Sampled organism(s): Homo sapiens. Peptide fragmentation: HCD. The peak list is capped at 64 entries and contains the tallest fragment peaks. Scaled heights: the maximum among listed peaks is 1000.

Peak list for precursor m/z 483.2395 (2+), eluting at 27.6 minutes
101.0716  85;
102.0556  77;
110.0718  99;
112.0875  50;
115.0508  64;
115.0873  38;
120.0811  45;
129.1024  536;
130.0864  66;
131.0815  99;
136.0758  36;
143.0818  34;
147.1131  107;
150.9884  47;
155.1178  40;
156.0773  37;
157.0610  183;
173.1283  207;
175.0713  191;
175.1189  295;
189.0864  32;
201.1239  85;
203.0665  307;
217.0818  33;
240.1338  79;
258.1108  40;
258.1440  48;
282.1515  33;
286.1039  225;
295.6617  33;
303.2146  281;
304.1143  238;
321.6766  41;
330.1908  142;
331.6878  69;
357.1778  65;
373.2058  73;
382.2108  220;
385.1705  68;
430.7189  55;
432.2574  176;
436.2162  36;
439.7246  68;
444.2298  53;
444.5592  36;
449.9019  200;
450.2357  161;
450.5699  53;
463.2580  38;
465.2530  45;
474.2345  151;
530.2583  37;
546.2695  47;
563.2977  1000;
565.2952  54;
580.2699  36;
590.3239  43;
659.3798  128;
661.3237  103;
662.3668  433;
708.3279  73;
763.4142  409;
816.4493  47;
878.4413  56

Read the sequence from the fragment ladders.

Neutral mass 964.464 Da (precursor m/z 483.2395, 2+).

y series, reading in from the C-terminus, initial value water plus a proton (19.018):
y1 175.1189: +156.1011 = R
y2 303.2146: +128.0957 = K
y3 432.2574: +129.0428 = E
y4 563.2977: +131.0403 = M
y5 662.3668: +99.0691 = V
y6 763.4142: +101.0474 = T
y7 878.4413: +115.0271 = D
Whole peptide (MH+) minus the last y ion: 87.03 = S

Beginning at a proton (1.007), read the b ions from the N-terminus:
b2 203.0665: +202.0592 = maybe A + M, or D + S; order not shown
b3 304.1143: +101.0478 = T

The sequence assigned to this spectrum is SDTVMEKR, and its computed mass is 964.465 Da.

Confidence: almost certain, 99%
Peak identities:
m/z 102.0556: immonium E
m/z 112.0875: immonium R-NH3
m/z 173.1283: internal-TV-CO
m/z 175.0713: a2
m/z 175.1189: y1
m/z 189.0864: internal-DT-CO
m/z 201.1239: internal-TV
m/z 203.0665: b2
m/z 217.0818: internal-DT
m/z 240.1338: internal-EK-H2O
m/z 258.1440: internal-EK
m/z 282.1515: y4²⁺
m/z 286.1039: b3-H2O
m/z 303.2146: y2
m/z 304.1143: b3
m/z 331.6878: y5²⁺
m/z 373.2058: y6-H2O²⁺
m/z 382.2108: y6²⁺
m/z 385.1705: b4-H2O
m/z 430.7189: y7-H2O²⁺
m/z 432.2574: y3
m/z 439.7246: y7²⁺
m/z 474.2345: precursor-H2O²⁺
m/z 546.2695: y4-NH3
m/z 563.2977: y4
m/z 662.3668: y5
m/z 763.4142: y6
m/z 878.4413: y7